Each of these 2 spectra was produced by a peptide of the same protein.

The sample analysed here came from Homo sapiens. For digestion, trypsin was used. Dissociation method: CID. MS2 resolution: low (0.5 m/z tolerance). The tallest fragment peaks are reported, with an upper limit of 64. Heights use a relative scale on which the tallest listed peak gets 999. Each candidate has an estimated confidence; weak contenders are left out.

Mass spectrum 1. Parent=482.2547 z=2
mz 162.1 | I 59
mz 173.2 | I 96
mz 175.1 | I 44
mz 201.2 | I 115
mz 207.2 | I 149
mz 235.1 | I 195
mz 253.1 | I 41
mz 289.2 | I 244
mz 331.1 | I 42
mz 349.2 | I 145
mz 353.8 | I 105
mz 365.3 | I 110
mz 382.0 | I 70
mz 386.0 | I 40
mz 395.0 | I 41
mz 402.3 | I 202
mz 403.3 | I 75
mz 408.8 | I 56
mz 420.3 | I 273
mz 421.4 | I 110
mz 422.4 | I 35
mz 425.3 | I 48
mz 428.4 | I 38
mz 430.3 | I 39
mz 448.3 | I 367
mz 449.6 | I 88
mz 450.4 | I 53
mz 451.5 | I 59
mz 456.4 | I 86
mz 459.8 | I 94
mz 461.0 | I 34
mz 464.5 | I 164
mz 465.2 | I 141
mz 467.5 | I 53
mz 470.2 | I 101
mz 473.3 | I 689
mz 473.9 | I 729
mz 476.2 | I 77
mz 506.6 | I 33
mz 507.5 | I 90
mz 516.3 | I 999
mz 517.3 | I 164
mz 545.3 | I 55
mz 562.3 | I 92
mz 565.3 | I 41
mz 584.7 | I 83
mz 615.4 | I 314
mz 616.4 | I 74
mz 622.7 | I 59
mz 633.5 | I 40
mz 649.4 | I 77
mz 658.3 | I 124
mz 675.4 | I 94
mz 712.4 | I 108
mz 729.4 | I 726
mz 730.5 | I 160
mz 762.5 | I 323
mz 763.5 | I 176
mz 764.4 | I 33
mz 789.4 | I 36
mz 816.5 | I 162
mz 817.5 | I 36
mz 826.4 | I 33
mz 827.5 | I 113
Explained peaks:
y4 516.3
y6 729.4
precursor-H2O^2+ 473.3
b4 448.3
y5 615.4
a4 420.3
y2 289.2
y3 402.3
b2 235.1
y4 iso1 517.3
y7 816.5
y6 iso1 730.5
a2 207.2
b3 349.2
b6-NH3 658.3
y6^2+ 365.3
y6-NH3 712.4
b6 675.4
b5 562.3
y3 iso1 403.3
y5 iso1 616.4
y7^2+ 408.8
b5-NH3 545.3
y1 175.1
b3-H2O 331.1
b4-H2O 430.3
b7 789.4
y7 iso1 817.5
ID: FSNVNINR
P(correct): 99%

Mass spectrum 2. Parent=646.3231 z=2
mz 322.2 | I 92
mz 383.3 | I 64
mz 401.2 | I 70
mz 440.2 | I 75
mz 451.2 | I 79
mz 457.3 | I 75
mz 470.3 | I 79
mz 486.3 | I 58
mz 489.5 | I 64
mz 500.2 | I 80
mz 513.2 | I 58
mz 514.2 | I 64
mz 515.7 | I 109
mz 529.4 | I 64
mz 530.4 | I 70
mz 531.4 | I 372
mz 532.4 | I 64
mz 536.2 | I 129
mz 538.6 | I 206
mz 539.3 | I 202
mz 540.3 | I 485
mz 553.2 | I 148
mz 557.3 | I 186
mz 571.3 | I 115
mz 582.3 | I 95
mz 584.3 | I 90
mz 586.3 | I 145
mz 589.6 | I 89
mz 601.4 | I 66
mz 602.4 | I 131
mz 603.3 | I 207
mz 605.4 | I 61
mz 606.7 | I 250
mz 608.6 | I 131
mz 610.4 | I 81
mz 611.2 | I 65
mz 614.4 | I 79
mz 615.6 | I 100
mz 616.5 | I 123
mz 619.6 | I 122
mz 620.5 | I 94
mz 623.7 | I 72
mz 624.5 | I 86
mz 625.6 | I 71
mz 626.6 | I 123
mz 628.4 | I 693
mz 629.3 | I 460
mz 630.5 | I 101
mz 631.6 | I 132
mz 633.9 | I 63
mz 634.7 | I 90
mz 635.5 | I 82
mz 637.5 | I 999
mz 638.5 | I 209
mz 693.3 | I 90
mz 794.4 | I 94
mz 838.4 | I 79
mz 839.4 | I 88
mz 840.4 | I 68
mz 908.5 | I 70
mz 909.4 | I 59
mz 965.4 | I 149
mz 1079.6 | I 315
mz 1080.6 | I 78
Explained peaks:
precursor-H2O^2+ 637.5
y9^2+ 540.3
y9-H2O^2+ 531.4
y9 1079.6
y8 965.4
b6-NH3 582.3
y6 794.4
y2 322.2
y5 693.3
a5 470.3
y3 451.2
y9 iso1 1080.6
y7 908.5
ID: IVNGNTNQEFR
P(correct): 99%

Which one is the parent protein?
Protocadherin Fat 4 (FAT4, Q6V0I7).